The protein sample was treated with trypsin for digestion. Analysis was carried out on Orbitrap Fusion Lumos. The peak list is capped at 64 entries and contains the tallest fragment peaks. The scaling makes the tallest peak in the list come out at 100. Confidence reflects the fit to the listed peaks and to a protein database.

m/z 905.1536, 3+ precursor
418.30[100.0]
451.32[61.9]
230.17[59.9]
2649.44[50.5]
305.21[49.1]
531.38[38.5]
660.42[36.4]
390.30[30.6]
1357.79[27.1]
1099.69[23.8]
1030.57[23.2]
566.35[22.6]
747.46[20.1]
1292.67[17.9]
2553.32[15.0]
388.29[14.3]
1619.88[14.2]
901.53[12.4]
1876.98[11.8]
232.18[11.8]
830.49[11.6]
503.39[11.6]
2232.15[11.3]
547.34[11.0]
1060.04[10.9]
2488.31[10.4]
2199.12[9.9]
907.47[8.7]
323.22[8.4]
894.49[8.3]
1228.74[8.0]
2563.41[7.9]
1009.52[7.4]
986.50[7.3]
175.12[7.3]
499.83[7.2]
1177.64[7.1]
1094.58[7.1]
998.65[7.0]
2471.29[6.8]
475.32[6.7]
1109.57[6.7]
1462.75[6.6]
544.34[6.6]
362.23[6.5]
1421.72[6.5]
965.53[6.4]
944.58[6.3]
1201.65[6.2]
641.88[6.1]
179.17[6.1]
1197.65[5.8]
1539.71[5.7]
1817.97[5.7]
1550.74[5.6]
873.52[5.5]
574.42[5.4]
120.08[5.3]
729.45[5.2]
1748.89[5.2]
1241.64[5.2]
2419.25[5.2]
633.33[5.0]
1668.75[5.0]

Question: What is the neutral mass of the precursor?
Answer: 2712.439 Da, from (m/z − 1.00728) × 3.

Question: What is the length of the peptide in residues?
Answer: 15 residues.

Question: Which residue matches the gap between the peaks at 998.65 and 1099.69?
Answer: Difference 101.04, in line with threonine (T) (residue mass 101.05).

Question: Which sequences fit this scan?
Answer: (tmtpro)-LIESM(ox)AEFDEETK(tmtpro)DK(tmtpro), 99%

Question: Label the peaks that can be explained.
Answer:
m/z 451.32: y1
m/z 566.35: y2
m/z 998.65: y3
m/z 499.83: y3^2
m/z 1099.69: y4
m/z 1228.74: y5
m/z 1357.79: y6
m/z 1619.88: y8
m/z 418.30: b1
m/z 531.38: b2
m/z 660.42: b3
m/z 747.46: b4
m/z 894.49: b5
m/z 965.53: b6
m/z 1094.58: b7
m/z 1241.64: b8
m/z 2232.15: y14-CH4SO
m/z 729.45: b4-H2O
m/z 830.49: b5-CH4SO
m/z 901.53: b6-CH4SO
m/z 1030.57: b7-CH4SO
m/z 1177.64: b8-CH4SO
m/z 1292.67: b9-CH4SO
m/z 1421.72: b10-CH4SO
m/z 2199.12: b14-CH4SO
m/z 390.30: a1
m/z 503.39: a2
m/z 120.08: immonium F
m/z 305.21: tag ion

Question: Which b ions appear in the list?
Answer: b1, b2, b3, b4, b5, b6, b7 and b8.

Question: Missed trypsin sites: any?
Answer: Yes: after K13 (1 in all).

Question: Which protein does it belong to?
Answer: 2-amino-3-carboxymuconate-6-semialdehyde decarboxylase (Acmsd, Q8R519), residues 304 to 318.

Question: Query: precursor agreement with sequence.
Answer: The mass error is +1.5 ppm, as the calculated m/z is 905.1523.